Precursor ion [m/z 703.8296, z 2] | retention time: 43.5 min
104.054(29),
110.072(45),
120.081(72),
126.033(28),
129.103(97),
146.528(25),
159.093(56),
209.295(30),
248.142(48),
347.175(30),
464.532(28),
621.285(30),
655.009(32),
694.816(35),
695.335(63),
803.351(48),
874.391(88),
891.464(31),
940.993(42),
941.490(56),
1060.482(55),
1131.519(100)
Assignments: 874.391 -> y9 | 1060.482 -> y10 | 1131.519 -> y11 | 347.175 -> b3 | 248.142 -> a2 | 694.816 -> precursor-H2O++ | 120.081 -> imm. F | 159.093 -> imm. W
Proposed peptide: QFAWAGAGSTLEF with a sodium ion in place of a proton (+21.982 Da) (unlocalised)
ID confidence: 25%
Alternative assignments: anything else - 75%
Precursor neutral mass: 1405.645 Da

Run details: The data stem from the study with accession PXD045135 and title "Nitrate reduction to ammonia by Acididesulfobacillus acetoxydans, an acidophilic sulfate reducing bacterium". The origin of the sample is Acididesulfobacillus acetoxydans. Sample details: strain: DSM 29876; material: cells; medium: anoxic basal medium with glycerol and yeast extract; time: mid-exponential phase; treatment: sulfate as electron acceptor (20 mM sulfate). Digestion protease: trypsin. The mass spectrometer used was Orbitrap Exploris 480, with HCD as the fragmentation method.